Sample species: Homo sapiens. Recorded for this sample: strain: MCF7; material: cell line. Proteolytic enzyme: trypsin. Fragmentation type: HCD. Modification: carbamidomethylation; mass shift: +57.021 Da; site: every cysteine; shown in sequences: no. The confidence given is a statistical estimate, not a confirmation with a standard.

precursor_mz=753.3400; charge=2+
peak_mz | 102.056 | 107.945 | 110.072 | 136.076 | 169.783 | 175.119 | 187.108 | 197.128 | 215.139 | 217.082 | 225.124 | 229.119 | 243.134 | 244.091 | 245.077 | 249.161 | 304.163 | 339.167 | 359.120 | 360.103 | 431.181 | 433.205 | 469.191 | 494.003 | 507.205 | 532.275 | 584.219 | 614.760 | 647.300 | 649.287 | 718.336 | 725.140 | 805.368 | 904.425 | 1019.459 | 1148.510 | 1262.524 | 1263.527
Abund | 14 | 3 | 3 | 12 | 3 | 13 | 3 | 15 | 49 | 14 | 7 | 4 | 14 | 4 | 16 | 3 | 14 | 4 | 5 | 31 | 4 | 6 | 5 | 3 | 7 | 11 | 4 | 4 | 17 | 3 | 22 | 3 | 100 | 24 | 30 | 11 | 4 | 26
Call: ELN[Deamidated]EDVSADVEER - uncertain; ELNEDVSADVEER picked at isotope +1 - outside chance
A deamidated peptide is hard to tell from a heavier isotope of the unmodified one.
Protein: Gem-associated protein 5 (GEMIN5, Q8TEQ6) | Species: Homo sapiens | Precursor neutral mass: 1504.665 Da
Interpreted peaks under the best match:
175.119 y1
304.163 y2
433.205 y3
532.275 y4
647.300 y5
718.336 y6
805.368 y7
904.425 y8
1019.459 y9
1148.510 y10
1263.527 y11
243.134 b2
225.124 b2-H2O
469.191 b4-H2O
584.219 b5-H2O
102.056 a1
215.139 a2
187.108 internal VS
217.082 internal N[Deamidated]E-CO
229.119 internal LN[Deamidated]
245.077 internal N[Deamidated]E
360.103 internal N[Deamidated]ED
431.181 internal EDVS